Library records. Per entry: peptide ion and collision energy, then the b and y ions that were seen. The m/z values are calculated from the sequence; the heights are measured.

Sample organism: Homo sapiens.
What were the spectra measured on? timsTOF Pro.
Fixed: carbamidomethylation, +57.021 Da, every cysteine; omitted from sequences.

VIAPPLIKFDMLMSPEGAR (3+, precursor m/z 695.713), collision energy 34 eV
265.140 100 y5++
529.273 45 y5
591.386 65 b6
616.305 85 y6
747.345 51 y7
747.876 41 y13++
804.418 52 y14++
852.944 78 y15++
860.429 25 y8
901.471 74 y16++
936.989 68 y17++
1106.497 30 y10
1338.785 32 b12
1381.660 38 y12

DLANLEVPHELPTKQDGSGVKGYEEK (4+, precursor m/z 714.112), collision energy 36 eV
229.118 100 b2
414.198 48 b4
625.283 55 y5
656.325 32 b6
753.378 18 y6
779.417 84 b14++
811.905 71 y15++
932.968 86 y17++
996.500 17 y9
1050.024 32 y19++
1051.032 79 b20++
1053.521 64 y10
1164.079 79 y21++

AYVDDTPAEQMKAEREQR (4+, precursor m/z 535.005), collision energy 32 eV
235.108 57 b2
458.752 54 y7++
588.321 52 y4
652.822 74 y10++
688.341 70 y11++
736.867 100 y12++
788.401 41 y6
844.905 81 y14++
916.496 40 y7
1047.536 35 y8

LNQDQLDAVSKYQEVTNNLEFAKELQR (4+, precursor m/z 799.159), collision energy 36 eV
356.193 62 b3
545.304 22 y4
567.319 57 y9++
599.278 88 b5
624.341 64 y10++
673.399 48 y5
712.362 36 b6
731.886 58 y12++
744.436 28 y6
781.420 84 y13++
816.897 100 b14++
827.389 30 b7
845.942 69 y14++
866.431 58 b15++
891.505 17 y7
909.971 47 y15++
1020.547 20 y8
1030.998 27 b18++
1362.204 49 y23++

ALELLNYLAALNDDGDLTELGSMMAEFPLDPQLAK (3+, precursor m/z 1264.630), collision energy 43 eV
314.171 12 b3
331.234 21 y3
427.255 12 b4
459.293 17 y4
514.792 23 y9++
540.339 19 b5
556.345 33 y5
671.372 9 y6
784.456 6 y7
789.389 17 y14++
817.445 13 b7
817.899 28 y15++
874.442 15 y16++
881.509 100 y8
930.529 18 b8
1001.567 21 b9
1028.578 28 y9
1072.604 14 b10
1132.053 22 y21++
1157.620 28 y10
1185.688 17 b11
1228.657 15 y11
1299.731 7 b12
1304.101 25 y24++
1359.698 16 y12
1360.643 5 y25++
1396.162 22 y26++
1431.680 16 y27++

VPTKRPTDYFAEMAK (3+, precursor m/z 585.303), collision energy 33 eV
478.233 87 y4
549.270 68 y5
728.866 43 y12++
779.390 73 y13++
827.917 91 y14++
859.402 100 y7

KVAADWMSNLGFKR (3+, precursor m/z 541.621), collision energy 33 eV
303.214 85 y2
476.755 100 y8++
485.272 45 b5
507.304 33 y4
569.795 39 y9++
587.290 40 b11++
620.388 51 y5
627.308 60 y10++
671.351 53 b6
734.431 46 y6
821.463 42 y7
889.424 17 b8
952.503 37 y8
1138.583 44 y9

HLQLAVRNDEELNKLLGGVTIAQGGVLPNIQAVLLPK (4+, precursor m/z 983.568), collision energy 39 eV
357.250 49 y3
384.753 37 y7++
441.295 5 y8++
524.288 48 b9++
546.842 54 y10++
603.384 99 y11++
640.439 33 y6
653.331 90 b11++
709.873 100 b12++
709.940 51 y14++
766.894 27 b13++
768.498 15 y7
773.969 29 y15++
809.488 70 y16++
944.026 42 b16++
995.625 45 y9
1050.582 52 b19++
1092.678 13 y10
1157.647 6 b21++
1193.166 44 b22++
1205.762 41 y11
1257.195 37 b23++
1361.851 28 y13
1363.751 25 b26++
1420.293 31 b27++

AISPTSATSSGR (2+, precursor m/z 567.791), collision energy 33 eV
507.252 94 y5
578.289 64 y6
665.321 100 y7
766.369 61 y8
863.422 93 y9
950.454 81 y10

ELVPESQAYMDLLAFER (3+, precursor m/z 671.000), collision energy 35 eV
451.230 100 y3
522.267 85 y4
635.351 47 y5
748.435 94 y6
863.462 74 y7
994.503 94 y8
1017.489 63 b9
1157.566 71 y9

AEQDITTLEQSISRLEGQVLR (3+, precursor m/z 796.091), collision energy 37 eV
444.173 58 b4
529.309 52 y9++
557.257 31 b5
658.304 30 b6
693.397 39 y12++
701.394 17 y6
757.918 100 y13++
759.352 21 b7
814.460 27 y14++
814.478 47 y7
864.984 28 y15++
915.508 64 y16++
972.050 43 y17++
1029.563 79 y18++
1093.592 46 y19++